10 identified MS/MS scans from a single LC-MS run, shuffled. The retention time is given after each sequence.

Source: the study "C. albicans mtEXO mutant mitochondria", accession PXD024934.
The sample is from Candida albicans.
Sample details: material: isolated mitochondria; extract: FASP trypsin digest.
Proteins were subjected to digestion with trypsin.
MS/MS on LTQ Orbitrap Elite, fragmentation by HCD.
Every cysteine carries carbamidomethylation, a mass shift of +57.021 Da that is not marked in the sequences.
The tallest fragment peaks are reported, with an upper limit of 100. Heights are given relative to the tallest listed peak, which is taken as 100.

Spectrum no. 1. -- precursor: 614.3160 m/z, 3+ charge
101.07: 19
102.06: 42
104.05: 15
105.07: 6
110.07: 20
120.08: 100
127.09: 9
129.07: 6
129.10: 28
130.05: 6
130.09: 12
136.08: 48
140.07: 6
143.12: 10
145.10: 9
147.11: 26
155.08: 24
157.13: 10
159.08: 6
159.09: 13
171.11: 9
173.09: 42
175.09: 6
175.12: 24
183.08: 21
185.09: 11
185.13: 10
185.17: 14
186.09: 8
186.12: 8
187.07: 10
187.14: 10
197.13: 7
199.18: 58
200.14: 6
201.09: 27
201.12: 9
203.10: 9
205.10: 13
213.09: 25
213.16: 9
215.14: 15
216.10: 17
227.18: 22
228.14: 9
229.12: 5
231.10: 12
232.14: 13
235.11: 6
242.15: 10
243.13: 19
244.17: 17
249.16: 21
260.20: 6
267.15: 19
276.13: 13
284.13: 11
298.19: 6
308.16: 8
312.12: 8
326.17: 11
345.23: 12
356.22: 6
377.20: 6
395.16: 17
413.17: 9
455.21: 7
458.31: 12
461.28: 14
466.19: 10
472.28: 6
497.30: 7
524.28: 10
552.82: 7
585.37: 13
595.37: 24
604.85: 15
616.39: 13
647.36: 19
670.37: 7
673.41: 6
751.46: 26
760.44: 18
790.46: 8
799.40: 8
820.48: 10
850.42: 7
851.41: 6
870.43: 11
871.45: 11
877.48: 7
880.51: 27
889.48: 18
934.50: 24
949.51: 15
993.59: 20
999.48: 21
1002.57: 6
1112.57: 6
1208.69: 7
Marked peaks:
  175.12 y1+
  232.14 y2+
  345.23 y3+
  458.31 y4+
  595.37 y5+
  298.19 y5++
  751.46 y7+
  880.51 y8+
  993.59 y9+
  497.30 y9++
  1208.69 y11+
  604.85 y11++
  670.37 y12++
  201.09 b2+
  552.82 y10-NH3++
  183.08 b2-H2O+
  312.12 b3-H2O+
  413.17 b4-H2O+
  102.06 a1+
  173.09 a2+
  101.07 imm. Q
  104.05 imm. M
  110.07 imm. H
Rank 1: EAETAMSQLEGVHLLGR
Assignment confidence: almost certain
Lower-ranked matches: none
RT (min): 103.7

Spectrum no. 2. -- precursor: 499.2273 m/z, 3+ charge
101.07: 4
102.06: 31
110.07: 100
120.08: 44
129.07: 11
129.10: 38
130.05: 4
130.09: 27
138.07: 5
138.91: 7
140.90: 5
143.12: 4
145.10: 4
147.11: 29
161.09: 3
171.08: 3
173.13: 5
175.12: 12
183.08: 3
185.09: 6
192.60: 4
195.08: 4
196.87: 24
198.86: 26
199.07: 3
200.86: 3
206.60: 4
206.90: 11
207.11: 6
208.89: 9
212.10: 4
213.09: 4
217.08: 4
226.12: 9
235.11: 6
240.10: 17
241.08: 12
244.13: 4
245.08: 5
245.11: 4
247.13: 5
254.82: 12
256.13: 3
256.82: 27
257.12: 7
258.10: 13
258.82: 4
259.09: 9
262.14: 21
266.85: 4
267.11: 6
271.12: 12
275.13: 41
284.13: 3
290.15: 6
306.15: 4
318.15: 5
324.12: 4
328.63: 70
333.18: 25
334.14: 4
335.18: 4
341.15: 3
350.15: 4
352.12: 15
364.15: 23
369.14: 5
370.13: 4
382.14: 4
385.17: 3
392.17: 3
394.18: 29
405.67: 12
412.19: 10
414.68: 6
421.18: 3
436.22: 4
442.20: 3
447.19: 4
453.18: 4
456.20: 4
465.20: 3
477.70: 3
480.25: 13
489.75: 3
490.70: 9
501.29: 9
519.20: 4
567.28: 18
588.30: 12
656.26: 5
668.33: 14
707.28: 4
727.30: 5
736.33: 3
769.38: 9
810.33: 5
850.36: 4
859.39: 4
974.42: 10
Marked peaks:
  147.11 y1+
  262.14 y2+
  333.18 y3+
  480.25 y4+
  567.28 y5+
  668.33 y6+
  769.38 y7+
  275.13 b2+
  138.07 b2++
  412.19 b3+
  206.60 b3++
  271.12 b4++
  656.26 b5+
  328.63 b5++
  727.30 b6+
  364.15 b6++
  414.68 b7++
  465.20 b8++
  129.10 y1-H2O+
  130.09 y1-NH3+
  244.13 y2-H2O+
  245.11 y2-NH3+
  257.12 b2-H2O+
  394.18 b3-H2O+
  810.33 b7-H2O+
  405.67 b7-H2O++
  456.20 b8-H2O++
  247.13 a2+
  207.11 int(SF-CO)
  217.08 int(ED-CO)
  235.11 int(SF)
  245.08 int(ED)
  267.11 int(HE)
  306.15 int(SFA)
  334.14 int(FAD)
  382.14 int(HED)
  421.18 int(SFAD)
  453.18 int(HEDA)
  519.20 int(HHED)
  102.06 imm. E
  110.07 imm. H
  120.08 imm. F
Rank 1: HHHEDATTSFADK
Assignment confidence: almost certain
Lower-ranked matches: none
RT (min): 21.4

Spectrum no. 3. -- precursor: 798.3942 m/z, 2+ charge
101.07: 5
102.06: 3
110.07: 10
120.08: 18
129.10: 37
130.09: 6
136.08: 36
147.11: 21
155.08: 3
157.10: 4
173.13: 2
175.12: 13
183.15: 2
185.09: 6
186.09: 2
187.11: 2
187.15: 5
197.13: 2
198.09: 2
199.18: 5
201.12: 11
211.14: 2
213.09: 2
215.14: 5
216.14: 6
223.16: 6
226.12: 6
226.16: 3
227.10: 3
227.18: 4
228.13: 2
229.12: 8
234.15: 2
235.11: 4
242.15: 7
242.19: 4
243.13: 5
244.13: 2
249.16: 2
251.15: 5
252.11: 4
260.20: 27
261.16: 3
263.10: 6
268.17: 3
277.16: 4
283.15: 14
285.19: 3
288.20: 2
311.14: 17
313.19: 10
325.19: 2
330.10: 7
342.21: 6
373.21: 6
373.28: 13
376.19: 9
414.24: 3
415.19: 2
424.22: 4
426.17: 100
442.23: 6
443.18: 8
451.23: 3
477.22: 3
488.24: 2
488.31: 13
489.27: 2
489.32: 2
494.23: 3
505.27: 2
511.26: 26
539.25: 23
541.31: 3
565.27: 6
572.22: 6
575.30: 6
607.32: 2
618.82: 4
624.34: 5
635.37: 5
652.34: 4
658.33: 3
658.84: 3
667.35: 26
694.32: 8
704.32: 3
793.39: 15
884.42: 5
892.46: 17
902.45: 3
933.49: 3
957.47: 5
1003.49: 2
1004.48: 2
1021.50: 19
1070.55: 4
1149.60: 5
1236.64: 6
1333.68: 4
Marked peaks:
  175.12 y1+
  451.23 y3+
  565.27 y4+
  694.32 y5+
  793.39 y6+
  892.46 y7+
  1021.50 y8+
  511.26 y8++
  1149.60 y9+
  575.30 y9++
  1236.64 y10+
  618.82 y10++
  1333.68 y11+
  667.35 y11++
  263.10 b2+
  704.32 b6+
  1003.49 y8-H2O+
  1004.48 y8-NH3+
  235.11 a2+
  313.19 int(PSK)
  442.23 int(PSKE)
  102.06 imm. E
  120.08 imm. F
Rank 1: FDPSKEVVENFER
Assignment confidence: almost certain
Lower-ranked matches: none
RT (min): 85.0

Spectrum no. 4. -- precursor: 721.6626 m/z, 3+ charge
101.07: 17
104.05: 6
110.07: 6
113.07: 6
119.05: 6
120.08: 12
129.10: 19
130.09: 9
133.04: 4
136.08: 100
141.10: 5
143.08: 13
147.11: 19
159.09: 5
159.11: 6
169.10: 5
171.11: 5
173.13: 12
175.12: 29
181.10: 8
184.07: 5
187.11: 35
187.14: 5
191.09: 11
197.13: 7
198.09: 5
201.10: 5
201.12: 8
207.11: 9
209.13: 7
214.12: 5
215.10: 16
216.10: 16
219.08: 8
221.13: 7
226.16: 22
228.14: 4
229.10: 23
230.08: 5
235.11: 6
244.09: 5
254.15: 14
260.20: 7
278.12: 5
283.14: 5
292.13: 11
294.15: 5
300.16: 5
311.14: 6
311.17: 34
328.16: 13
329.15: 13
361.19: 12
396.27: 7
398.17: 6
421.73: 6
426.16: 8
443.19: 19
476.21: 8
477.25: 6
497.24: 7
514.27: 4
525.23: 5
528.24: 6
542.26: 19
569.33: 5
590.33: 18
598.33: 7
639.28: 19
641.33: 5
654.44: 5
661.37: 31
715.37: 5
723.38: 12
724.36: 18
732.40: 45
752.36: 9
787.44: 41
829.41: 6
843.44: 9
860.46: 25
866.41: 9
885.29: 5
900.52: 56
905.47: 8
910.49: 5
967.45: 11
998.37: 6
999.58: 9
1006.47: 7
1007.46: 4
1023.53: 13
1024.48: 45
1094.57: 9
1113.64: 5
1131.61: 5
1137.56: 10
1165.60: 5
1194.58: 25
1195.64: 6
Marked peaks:
  175.12 y1+
  590.33 y5+
  661.37 y6+
  732.40 y7+
  860.46 y8+
  1023.53 y9+
  1094.57 y10+
  1165.60 y11+
  219.08 b2+
  885.29 b7+
  998.37 b8+
  715.37 y7-NH3+
  843.44 y8-NH3+
  421.73 y8-H2O++
  191.09 a2+
  101.07 imm. Q
  104.05 imm. M
  133.04 imm. C(cam)
  136.08 imm. Y
Rank 1: SMYNCDNLAAYQAASNTIR
Assignment confidence: almost certain
Lower-ranked matches: none
Looks chimeric with: DVNNVIGNDQLLK (2+, m/z 721.39): y1+ 147.11, b2+ 215.10, y2+ 260.20, b3+ 329.15, b4+ 443.19, b5+ 542.26, y7+ 787.44, y8+ 900.52, y9+ 999.58, y10+ 1113.64
RT (min): 88.6

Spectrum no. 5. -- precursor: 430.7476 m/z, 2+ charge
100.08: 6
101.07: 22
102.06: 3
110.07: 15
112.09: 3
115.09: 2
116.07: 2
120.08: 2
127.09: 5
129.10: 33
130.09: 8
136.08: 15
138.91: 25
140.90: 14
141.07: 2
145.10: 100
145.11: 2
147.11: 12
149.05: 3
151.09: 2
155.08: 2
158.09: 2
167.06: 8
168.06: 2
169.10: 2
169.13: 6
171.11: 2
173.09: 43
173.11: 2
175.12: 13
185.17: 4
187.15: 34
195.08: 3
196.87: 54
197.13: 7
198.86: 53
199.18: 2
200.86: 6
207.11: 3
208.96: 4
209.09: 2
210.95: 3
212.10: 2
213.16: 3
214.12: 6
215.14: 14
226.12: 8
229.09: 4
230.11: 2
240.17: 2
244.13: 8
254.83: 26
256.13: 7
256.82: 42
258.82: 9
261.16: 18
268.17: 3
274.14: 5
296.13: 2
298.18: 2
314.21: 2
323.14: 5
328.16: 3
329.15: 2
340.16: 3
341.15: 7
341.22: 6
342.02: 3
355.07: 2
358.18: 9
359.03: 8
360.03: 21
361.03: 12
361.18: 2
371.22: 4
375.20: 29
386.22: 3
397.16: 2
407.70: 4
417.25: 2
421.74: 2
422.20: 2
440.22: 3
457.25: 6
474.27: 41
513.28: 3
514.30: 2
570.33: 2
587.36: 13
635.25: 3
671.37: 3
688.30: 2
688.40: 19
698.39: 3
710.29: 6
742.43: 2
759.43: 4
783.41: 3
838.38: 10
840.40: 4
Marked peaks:
  147.11 y1+
  261.16 y2+
  375.20 y3+
  474.27 y4+
  587.36 y5+
  688.40 y6+
  759.43 y7+
  173.09 b2+
  274.14 b3+
  129.10 y1-H2O+
  130.09 y1-NH3+
  244.13 y2-NH3+
  358.18 y3-NH3+
  457.25 y4-NH3+
  570.33 y5-NH3+
  671.37 y6-NH3+
  371.22 y7-H2O++
  155.08 b2-H2O+
  256.13 b3-H2O+
  145.10 a2+
  421.74 precursor-H2O++
  314.21 int(TIV)
  328.16 int(VNN)
Rank 1: TATIVNNK
Assignment confidence: almost certain
Lower-ranked matches: none
RT (min): 22.0

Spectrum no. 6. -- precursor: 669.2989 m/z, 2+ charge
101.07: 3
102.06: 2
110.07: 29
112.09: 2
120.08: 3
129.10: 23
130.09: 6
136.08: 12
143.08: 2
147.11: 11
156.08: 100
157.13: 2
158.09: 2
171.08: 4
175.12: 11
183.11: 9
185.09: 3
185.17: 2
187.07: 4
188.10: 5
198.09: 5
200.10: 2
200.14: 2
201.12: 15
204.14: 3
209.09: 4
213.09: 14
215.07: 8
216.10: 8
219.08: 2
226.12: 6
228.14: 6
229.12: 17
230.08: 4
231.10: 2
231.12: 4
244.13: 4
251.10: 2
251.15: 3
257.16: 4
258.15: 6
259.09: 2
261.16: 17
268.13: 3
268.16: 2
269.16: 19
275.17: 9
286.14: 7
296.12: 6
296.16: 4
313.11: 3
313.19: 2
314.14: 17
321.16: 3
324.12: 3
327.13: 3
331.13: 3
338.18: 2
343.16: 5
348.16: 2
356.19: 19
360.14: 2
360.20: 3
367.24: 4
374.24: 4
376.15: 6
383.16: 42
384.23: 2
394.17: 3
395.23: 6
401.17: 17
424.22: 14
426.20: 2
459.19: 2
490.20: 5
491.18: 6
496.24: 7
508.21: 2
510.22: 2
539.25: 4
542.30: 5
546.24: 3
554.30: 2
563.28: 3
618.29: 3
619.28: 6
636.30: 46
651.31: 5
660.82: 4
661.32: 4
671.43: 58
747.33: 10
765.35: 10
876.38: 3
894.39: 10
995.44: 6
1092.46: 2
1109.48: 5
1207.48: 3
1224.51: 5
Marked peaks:
  147.11 y1+
  261.16 y2+
  424.22 y3+
  539.25 y4+
  636.30 y5+
  765.35 y6+
  894.39 y7+
  995.44 y8+
  1109.48 y9+
  1224.51 y10+
  229.12 b2+
  343.16 b3+
  129.10 y1-H2O+
  130.09 y1-NH3+
  244.13 y2-NH3+
  618.29 y5-H2O+
  619.28 y5-NH3+
  747.33 y6-H2O+
  876.38 y7-H2O+
  1092.46 y9-NH3+
  546.24 y9-H2O++
  1207.48 y10-NH3+
  426.20 b4-H2O+
  201.12 a2+
  313.11 int(DNT-H2O)
  331.13 int(DNT)
  360.14 int(TEE)
  376.15 int(PDY)
  490.20 int(PDYN)
  102.06 imm. E
  136.08 imm. Y
Rank 1: LDNTEEPDYNK
Assignment confidence: almost certain
Lower-ranked matches: none
RT (min): 30.7

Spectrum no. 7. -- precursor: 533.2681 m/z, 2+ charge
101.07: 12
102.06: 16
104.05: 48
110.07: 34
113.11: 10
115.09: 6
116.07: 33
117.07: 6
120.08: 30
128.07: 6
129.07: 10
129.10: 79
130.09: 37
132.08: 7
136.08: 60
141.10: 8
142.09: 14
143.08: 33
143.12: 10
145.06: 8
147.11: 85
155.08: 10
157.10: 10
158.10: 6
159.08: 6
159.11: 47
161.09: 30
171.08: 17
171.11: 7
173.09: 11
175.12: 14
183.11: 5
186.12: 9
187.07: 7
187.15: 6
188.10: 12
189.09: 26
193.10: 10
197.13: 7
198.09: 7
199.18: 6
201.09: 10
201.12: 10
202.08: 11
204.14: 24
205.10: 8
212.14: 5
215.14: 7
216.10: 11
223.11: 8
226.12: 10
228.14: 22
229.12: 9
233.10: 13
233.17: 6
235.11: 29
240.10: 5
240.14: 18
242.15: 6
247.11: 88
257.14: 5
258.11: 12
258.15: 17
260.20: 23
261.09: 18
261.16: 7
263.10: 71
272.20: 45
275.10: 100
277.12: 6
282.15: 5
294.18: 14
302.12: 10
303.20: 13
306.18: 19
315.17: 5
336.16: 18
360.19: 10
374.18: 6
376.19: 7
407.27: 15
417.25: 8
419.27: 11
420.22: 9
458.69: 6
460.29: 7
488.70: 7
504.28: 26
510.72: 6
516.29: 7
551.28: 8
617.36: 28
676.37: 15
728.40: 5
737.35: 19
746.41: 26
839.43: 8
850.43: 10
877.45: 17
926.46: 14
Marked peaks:
  147.11 y1+
  204.14 y2+
  303.20 y3+
  417.25 y4+
  504.28 y5+
  617.36 y6+
  746.41 y7+
  877.45 y8+
  189.09 b2+
  129.10 y1-H2O+
  130.09 y1-NH3+
  186.12 y2-H2O+
  728.40 y7-H2O+
  171.08 b2-H2O+
  302.12 b3-H2O+
  161.09 a2+
  315.17 int(ISN)
  374.18 int(MEI)
  102.06 imm. E
  104.05 imm. M
Rank 1: STMEISNVGK
Assignment confidence: almost certain
Lower-ranked matches: none
RT (min): 40.6

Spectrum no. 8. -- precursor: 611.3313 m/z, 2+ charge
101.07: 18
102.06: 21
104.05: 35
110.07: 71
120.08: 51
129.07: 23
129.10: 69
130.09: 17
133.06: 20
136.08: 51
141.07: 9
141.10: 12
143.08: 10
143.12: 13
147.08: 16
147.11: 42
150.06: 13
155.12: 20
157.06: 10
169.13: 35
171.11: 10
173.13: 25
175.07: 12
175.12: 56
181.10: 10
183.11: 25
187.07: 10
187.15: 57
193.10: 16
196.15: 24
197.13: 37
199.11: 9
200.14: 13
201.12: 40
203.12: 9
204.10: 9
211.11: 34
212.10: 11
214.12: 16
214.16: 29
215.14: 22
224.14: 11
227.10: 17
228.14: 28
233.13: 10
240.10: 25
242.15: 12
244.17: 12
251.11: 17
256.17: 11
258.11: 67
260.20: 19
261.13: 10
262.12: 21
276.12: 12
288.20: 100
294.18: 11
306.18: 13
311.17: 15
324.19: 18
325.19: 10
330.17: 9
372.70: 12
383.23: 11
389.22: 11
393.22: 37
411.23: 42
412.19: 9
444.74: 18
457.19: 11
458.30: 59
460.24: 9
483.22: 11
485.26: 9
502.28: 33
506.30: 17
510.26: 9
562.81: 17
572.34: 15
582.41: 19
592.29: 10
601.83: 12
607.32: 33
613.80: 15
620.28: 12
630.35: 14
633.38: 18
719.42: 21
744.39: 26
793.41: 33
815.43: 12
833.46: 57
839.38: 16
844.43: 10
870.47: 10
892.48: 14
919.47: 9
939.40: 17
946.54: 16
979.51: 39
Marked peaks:
  147.11 y1+
  260.20 y2+
  458.30 y4+
  572.34 y5+
  719.42 y6+
  833.46 y7+
  946.54 y8+
  175.07 b2+
  276.12 b3+
  129.10 y1-H2O+
  130.09 y1-NH3+
  157.06 b2-H2O+
  258.11 b3-H2O+
  147.08 a2+
  120.08 imm. F
Rank 1: SSTINFNPTIK
Assignment confidence: almost certain
Lower-ranked matches: none
RT (min): 68.5

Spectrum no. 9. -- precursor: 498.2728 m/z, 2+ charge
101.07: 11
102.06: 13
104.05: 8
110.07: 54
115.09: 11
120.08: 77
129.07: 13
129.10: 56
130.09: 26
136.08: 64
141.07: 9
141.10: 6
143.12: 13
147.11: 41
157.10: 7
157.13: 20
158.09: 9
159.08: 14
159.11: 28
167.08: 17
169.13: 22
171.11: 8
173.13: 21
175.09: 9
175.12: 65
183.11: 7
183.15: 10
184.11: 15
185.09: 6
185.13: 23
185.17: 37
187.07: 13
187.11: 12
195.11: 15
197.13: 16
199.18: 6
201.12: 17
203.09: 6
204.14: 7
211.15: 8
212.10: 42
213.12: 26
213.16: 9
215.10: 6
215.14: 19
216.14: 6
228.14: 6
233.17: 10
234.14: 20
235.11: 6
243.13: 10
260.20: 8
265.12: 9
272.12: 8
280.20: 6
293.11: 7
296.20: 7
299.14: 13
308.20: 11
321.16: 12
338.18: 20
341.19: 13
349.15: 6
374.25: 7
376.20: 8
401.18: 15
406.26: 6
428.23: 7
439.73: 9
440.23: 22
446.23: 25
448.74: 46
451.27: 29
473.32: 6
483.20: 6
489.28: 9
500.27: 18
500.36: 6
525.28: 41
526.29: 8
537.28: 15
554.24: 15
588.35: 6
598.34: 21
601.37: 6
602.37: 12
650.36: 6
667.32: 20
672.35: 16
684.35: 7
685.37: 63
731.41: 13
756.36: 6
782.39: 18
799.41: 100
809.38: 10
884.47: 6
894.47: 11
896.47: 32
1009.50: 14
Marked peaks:
  175.12 y1+
  338.18 y2+
  451.27 y3+
  598.34 y4+
  685.37 y5+
  799.41 y6+
  896.47 y7+
  448.74 y7++
  197.13 b2+
  158.09 y1-NH3+
  321.16 y2-NH3+
  782.39 y6-NH3+
  439.73 y7-H2O++
  440.23 y7-NH3++
  169.13 a2+
  299.14 int(PNS)
  120.08 imm. F
  136.08 imm. Y
Rank 1: VPNSFIYR
Assignment confidence: almost certain
Lower-ranked matches: none
RT (min): 58.3

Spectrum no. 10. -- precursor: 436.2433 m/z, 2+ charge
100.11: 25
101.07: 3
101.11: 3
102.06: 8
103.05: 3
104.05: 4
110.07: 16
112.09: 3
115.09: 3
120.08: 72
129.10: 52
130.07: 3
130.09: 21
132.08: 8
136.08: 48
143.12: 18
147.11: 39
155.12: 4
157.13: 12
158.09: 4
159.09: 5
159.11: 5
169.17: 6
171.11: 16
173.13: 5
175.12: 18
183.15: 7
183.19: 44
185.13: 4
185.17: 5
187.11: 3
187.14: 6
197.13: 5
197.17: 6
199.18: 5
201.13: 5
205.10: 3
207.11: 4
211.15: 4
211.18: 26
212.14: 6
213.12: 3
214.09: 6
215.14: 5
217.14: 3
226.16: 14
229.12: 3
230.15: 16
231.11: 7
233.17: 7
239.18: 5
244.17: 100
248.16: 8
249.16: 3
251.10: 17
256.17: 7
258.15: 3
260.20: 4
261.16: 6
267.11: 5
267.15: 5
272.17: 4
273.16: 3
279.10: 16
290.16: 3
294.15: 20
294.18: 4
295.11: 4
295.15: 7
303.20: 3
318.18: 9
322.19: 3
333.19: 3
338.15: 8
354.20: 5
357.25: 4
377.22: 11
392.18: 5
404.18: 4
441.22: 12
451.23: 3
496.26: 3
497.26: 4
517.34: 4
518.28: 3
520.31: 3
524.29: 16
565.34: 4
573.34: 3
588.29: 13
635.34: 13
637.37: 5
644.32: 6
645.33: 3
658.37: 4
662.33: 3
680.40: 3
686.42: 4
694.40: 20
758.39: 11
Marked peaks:
  147.11 y1+
  294.15 y2+
  441.22 y3+
  588.29 y4+
  758.39 y6+
  171.11 b2+
  129.10 y1-H2O+
  130.09 y1-NH3+
  230.15 y2-CH4SO+
  377.22 y3-CH4SO+
  524.29 y4-CH4SO+
  637.37 y5-CH4SO+
  694.40 y6-CH4SO+
  143.12 a2+
  318.18 int(GIF)
  101.11 imm. K
  104.05 imm. M
  120.08 imm. F
Rank 1: LGIFFM(+15.99)K
Assignment confidence: almost certain
Lower-ranked matches: none
RT (min): 90.0